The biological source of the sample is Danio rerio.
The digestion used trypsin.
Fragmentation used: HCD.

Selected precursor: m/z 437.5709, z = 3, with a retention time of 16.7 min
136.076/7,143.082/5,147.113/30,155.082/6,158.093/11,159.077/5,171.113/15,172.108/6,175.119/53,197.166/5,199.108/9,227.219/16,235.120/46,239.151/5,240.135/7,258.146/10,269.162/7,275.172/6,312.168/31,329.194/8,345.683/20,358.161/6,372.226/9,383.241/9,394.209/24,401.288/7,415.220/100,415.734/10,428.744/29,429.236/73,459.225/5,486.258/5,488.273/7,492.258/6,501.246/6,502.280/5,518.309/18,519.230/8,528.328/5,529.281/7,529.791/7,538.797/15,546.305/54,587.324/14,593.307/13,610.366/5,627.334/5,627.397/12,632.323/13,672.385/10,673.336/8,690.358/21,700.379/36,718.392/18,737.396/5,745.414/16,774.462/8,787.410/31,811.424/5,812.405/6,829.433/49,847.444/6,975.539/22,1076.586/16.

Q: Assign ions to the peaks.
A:
235.120 b2
147.113 y1
975.539 y9
1076.586 y10
538.797 y10(2+)
587.324 y11(2+)
627.397 y5
258.146 y2-NH3
372.226 y3
519.230 b6-H2O
774.462 y6
529.791 y10-H2O(2+)
488.273 y9(2+)
275.172 y2
610.366 y5-NH3
528.328 y4

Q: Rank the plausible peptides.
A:
1. HPTGGSFVRPQK - confident, 99%

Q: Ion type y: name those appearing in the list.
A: y1, y2, y3, y4, y5, y6, y9, y10 and y11.